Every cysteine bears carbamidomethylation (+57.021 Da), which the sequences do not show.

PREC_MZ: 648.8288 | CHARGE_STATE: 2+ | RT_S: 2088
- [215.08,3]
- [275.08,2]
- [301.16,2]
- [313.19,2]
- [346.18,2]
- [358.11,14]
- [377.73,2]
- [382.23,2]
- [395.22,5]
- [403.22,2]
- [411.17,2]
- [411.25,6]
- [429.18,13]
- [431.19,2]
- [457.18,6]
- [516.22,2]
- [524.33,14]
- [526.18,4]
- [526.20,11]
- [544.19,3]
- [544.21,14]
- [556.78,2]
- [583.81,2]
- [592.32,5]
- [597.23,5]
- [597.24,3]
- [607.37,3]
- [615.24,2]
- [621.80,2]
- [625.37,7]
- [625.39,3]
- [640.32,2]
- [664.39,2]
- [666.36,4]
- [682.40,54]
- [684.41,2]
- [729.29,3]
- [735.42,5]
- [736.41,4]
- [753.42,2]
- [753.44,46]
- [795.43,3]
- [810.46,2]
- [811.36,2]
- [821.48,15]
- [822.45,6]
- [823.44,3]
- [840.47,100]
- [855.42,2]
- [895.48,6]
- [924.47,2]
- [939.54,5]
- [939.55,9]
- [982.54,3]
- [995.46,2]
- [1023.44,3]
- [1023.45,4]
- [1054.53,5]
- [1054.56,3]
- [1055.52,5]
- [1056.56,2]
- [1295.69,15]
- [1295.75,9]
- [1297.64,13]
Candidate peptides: {"[Gln->pyro-Glu]-QMDVSAGTIHVR": "confident, 99%"}
Modifications: cyclisation to pyroglutamate on the N-terminus
Monoisotopic mass: 1295.6292 Da
Mass error: +10.7 ppm
Share of listed intensity explained: 67%
Cleavages seen: 8 of 11
Source protein: AsnC family transcriptional regulator (D1631_15395, A0A3M7TJD9)
Location: 30-41
Precursor neutral mass: 1295.643 Da
Order taken from the database: Q1-M2, I9-H10, V11-R12
Fragment annotation: 524.33 y4; 625.37 y5; 682.40 y6; 753.44 y7; 840.47 y8; 939.54 y9; 1054.56 y10; 358.11 b3; 457.18 b4; 544.21 b5; 615.24 b6; 1023.45 b10; 607.37 y5-H2O; 664.39 y6-H2O; 735.42 y7-H2O; 736.41 y7-NH3; 822.45 y8-H2O; 823.44 y8-NH3; 526.20 b5-H2O; 597.23 b6-H2O; 215.08 a2; 429.18 a4; 995.46 a10

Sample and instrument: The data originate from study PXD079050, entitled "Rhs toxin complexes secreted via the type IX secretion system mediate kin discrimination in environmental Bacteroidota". Source organism: Chryseobacterium nematophagum. The sample: material: culture supernatant (secreted proteins); genotype: wild type; time: overnight culture; extract: TCA precipitation. The proteins had been digested by trypsin. The spectra were recorded on timsTOF HT.